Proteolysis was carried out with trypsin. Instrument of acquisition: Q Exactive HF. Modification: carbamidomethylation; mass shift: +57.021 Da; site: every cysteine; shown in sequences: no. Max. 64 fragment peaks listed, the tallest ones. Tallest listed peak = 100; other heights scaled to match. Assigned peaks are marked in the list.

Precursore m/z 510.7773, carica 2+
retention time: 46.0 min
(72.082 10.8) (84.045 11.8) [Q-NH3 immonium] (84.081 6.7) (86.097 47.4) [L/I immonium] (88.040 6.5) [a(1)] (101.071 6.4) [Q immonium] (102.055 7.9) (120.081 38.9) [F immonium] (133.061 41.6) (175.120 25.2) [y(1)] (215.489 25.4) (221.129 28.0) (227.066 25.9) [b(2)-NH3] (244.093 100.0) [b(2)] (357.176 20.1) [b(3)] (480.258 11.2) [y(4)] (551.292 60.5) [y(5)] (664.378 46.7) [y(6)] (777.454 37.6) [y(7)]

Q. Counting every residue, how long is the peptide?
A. It has 9 residues.

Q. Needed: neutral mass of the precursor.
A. It is 1019.540 Da, since (m/z − 1.00728) × 2 gives that value.

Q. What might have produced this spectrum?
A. {"DQLIASFAR": "firm"}

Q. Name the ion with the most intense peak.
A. m/z 244.093 = b(2); the first 2 residues (DQ), charge 1+.

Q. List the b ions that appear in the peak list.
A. b2 and b3.

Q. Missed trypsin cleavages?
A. Zero.